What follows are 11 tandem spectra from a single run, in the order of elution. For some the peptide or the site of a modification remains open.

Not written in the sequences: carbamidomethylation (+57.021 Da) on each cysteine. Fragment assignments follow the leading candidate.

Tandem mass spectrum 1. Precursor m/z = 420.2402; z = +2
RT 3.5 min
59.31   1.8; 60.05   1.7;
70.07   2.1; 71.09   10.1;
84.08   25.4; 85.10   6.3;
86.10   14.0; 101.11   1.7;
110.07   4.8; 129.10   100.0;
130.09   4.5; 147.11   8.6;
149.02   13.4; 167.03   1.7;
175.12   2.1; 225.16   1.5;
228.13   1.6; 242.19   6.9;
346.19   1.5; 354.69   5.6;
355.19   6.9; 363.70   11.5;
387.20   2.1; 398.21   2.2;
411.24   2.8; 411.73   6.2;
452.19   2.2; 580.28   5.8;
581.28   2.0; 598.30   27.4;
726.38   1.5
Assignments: 147.11 -> y1+; 398.21 -> y3+; 598.30 -> y5+; 726.38 -> y6+; 363.70 -> y6++; 242.19 -> b2+; 129.10 -> y1-H2O+; 130.09 -> y1-NH3+; 580.28 -> y5-H2O+; 581.28 -> y5-NH3+; 354.69 -> y6-H2O++; 355.19 -> y6-NH3++; 225.16 -> b2-NH3+; 411.24 -> prec-H2O++; 411.73 -> prec-NH3++; 452.19 -> AENH internal; 84.08 -> K-NH3 immonium; 86.10 -> L/I immonium; 101.11 -> K immonium; 110.07 -> H immonium
Candidate peptides: {"LKAENHK": 0.70}
Observed mass: 838.466 Da

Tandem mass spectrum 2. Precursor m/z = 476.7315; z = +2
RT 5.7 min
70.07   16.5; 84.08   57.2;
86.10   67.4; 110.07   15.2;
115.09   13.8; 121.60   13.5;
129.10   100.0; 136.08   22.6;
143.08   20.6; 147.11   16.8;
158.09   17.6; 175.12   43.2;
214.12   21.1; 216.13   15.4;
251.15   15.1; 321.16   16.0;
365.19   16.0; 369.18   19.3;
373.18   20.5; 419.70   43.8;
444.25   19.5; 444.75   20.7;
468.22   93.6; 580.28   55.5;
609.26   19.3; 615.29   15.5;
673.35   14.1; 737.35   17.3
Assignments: 175.12 -> y1+; 580.28 -> y5+; 373.18 -> b3+; 615.29 -> b6+; 158.09 -> y1-NH3+; 321.16 -> y2-NH3+; 468.22 -> prec-NH3++; 136.08 -> Y immonium
Candidate peptides: {"RTDGGQYR": 0.60}
Observed mass: 951.448 Da

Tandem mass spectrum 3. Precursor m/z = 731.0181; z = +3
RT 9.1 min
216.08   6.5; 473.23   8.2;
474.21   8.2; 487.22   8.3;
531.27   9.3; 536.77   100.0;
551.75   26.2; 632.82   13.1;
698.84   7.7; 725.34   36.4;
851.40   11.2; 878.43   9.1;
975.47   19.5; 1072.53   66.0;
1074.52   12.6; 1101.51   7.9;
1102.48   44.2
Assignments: 878.43 -> y8+; 975.47 -> y9+; 1072.53 -> y10+; 536.77 -> y10++; 725.34 -> b6+; 474.21 -> b4-NH3+; 487.22 -> b8-NH3++; 1102.48 -> b9-NH3+; 551.75 -> b9-NH3++
Candidate peptides: {"QPQHPHQHEPPSSQSSQVR": 0.60}
Observed mass: 2190.032 Da

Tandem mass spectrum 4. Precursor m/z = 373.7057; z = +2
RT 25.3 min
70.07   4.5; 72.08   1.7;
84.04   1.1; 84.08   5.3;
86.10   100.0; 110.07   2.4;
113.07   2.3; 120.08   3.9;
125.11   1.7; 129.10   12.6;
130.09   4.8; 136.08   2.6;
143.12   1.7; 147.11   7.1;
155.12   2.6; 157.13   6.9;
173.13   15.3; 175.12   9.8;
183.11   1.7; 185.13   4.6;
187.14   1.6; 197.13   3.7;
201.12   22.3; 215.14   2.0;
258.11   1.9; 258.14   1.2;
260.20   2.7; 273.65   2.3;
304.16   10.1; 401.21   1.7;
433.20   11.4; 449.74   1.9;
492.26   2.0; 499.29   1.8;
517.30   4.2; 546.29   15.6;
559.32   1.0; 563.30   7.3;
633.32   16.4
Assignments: nothing assigned
Candidate peptides: unassigned
Observed mass: 745.397 Da

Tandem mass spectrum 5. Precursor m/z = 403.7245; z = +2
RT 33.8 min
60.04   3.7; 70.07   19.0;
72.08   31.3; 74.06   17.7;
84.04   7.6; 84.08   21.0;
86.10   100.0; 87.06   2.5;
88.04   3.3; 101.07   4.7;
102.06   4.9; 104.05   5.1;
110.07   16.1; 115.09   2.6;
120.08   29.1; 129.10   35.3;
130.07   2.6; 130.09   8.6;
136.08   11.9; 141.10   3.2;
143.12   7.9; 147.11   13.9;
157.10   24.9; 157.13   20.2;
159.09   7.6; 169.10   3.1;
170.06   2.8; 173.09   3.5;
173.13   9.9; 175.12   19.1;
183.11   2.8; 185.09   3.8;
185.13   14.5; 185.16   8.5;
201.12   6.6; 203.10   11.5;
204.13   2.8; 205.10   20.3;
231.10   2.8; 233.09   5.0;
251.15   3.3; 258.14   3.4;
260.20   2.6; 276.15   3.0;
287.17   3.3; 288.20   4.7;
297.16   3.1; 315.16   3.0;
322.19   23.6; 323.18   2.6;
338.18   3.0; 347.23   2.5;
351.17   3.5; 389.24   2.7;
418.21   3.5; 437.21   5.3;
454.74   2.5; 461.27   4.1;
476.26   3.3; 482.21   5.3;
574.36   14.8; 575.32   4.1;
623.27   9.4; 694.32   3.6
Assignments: 147.11 -> y1+; 260.20 -> y2+; 347.23 -> y3+; 461.27 -> y4+; 574.36 -> y5+; 233.09 -> b2+; 129.10 -> y1-H2O+; 130.09 -> y1-NH3+; 74.06 -> a1+; 205.10 -> a2+; 297.16 -> LNS-H2O internal; 315.16 -> LNS internal; 60.04 -> S immonium; 84.08 -> K-NH3 immonium; 86.10 -> L/I immonium; 87.06 -> N immonium; 104.05 -> M immonium
Candidate peptides: {"TMLNSLK": 0.90}
Chemical formula: C34H63N9O11S | Error: -2.9 ppm | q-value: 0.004 | Observed mass: 805.434 Da | Order not shown by the fragments: T1-M2

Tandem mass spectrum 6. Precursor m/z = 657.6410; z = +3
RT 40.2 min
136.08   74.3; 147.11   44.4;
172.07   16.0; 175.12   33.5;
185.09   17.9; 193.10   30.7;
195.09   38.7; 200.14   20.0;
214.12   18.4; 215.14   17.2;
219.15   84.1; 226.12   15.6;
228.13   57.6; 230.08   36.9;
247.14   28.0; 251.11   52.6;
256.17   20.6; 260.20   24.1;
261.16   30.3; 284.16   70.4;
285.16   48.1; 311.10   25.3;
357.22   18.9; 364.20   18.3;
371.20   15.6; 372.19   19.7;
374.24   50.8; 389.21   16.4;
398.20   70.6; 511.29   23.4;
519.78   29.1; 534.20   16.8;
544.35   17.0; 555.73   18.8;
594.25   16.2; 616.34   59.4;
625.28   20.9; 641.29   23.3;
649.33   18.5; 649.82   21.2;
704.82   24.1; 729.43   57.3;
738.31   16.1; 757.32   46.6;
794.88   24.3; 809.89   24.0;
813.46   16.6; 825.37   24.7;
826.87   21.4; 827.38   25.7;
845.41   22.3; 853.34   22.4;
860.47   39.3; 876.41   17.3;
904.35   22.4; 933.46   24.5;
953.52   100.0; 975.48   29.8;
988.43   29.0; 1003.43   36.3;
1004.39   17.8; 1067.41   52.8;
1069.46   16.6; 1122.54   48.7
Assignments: nothing assigned
Candidate peptides: no peptide assigned
Observed mass: 1969.901 Da

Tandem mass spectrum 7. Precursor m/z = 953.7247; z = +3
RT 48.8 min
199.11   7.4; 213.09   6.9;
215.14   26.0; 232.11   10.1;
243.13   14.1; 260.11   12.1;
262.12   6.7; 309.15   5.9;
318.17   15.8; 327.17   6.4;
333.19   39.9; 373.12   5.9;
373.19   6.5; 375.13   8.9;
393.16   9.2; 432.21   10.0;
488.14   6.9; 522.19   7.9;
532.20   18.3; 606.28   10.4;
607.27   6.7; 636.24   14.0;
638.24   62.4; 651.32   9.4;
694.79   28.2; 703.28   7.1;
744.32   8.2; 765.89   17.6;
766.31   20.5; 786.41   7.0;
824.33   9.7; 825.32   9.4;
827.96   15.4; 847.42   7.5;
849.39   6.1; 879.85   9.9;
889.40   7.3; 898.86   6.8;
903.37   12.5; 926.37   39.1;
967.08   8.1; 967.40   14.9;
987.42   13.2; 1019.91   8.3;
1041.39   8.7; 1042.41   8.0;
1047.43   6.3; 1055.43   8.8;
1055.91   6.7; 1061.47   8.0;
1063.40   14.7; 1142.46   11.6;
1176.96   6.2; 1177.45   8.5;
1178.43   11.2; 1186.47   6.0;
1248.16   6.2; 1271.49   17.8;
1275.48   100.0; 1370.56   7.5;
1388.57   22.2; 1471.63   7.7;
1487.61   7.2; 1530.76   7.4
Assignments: nothing assigned
Candidate peptides: no peptide assigned
Observed mass: 2858.152 Da

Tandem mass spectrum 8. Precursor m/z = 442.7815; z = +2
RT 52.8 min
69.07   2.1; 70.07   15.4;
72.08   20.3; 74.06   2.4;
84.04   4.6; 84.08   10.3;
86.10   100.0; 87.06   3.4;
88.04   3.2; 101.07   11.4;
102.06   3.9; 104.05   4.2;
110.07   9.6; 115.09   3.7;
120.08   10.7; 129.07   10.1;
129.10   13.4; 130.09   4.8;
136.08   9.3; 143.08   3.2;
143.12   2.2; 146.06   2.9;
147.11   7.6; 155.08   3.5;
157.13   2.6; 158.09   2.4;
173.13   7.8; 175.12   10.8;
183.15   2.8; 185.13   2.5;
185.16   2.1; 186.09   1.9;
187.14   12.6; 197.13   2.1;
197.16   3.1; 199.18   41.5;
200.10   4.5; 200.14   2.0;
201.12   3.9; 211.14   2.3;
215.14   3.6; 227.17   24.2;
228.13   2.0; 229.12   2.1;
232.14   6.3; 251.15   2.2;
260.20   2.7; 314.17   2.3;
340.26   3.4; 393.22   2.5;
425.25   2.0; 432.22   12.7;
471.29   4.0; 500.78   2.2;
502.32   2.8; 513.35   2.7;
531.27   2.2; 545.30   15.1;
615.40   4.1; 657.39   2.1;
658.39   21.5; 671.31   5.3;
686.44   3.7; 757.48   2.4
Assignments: nothing assigned
Candidate peptides: unassigned
Observed mass: 883.548 Da
Seems to contain ions of: GAAALELIK [z=2] - 129.07 -> b2+; 147.11 -> y1+; 200.10 -> b3+; 260.20 -> y2+; 502.32 -> y4+; 615.40 -> y5+; 686.44 -> y6+; 757.48 -> y7+

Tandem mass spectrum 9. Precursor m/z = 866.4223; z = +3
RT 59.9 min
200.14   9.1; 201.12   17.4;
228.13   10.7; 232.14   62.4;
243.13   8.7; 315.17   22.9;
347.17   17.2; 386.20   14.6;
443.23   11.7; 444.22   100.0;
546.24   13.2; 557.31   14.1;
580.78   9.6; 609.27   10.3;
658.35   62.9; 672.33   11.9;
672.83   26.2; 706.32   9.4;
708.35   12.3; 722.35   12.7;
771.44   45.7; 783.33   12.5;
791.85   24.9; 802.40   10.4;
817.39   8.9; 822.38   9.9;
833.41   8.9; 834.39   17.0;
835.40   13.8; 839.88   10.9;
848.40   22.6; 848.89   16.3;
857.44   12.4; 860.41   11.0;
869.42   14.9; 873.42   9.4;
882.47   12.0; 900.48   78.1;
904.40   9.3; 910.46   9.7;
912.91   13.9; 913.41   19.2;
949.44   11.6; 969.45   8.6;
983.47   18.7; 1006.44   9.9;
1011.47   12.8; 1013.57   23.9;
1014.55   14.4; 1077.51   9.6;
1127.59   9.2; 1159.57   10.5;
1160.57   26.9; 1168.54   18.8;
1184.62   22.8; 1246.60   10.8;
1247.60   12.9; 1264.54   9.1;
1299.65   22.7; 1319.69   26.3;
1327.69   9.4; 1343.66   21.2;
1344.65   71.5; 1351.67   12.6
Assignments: nothing assigned
Candidate peptides: no reliable match
Observed mass: 2596.245 Da

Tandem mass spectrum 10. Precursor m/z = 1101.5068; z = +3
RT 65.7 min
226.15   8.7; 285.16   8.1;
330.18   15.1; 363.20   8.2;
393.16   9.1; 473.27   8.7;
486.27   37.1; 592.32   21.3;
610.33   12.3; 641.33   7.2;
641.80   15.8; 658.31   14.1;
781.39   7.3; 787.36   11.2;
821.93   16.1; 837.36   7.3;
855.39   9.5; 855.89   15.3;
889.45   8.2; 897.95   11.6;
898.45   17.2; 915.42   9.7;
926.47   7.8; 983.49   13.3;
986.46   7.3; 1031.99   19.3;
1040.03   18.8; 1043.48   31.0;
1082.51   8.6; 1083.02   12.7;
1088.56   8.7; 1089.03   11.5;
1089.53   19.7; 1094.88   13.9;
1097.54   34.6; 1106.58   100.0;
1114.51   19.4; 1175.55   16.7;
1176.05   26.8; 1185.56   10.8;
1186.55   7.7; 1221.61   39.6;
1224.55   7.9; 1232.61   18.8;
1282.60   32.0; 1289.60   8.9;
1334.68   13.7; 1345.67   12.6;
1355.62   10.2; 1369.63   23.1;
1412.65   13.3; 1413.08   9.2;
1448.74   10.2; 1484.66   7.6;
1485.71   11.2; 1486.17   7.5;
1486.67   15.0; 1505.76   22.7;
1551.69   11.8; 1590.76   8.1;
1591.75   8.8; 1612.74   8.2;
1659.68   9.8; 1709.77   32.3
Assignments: nothing assigned
Candidate peptides: unidentified
Observed mass: 3301.499 Da

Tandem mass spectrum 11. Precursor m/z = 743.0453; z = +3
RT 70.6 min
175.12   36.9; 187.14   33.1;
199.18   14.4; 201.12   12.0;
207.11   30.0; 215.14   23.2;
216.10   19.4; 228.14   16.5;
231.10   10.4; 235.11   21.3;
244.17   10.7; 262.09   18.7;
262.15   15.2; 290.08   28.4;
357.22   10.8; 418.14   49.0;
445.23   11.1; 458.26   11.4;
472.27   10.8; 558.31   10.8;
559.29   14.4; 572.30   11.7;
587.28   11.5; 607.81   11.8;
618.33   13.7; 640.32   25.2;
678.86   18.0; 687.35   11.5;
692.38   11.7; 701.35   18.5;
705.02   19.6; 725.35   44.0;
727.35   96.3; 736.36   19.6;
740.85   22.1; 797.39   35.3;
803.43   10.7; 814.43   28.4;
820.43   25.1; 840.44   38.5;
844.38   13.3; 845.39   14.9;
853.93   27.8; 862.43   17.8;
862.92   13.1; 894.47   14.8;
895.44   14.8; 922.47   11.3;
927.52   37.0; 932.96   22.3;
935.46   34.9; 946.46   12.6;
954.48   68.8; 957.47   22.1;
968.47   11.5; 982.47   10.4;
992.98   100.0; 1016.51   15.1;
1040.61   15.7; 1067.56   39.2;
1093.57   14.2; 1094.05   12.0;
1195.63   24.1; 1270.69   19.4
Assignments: nothing assigned
Candidate peptides: unassigned
Observed mass: 2226.114 Da
Seems to contain ions of: CEQLNISGNFFR [z=2] - 175.12 -> y1+; 290.08 -> b2+; 418.14 -> b3+; 640.32 -> y5+; 727.35 -> y6+; 840.44 -> y7+; 954.48 -> y8+; 1067.56 -> y9+; 1195.63 -> y10+

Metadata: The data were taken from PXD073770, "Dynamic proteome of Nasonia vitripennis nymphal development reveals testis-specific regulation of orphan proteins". Species: Nasonia vitripennis. The protease here was trypsin. Measurements were performed with Q Exactive HF as the instrument.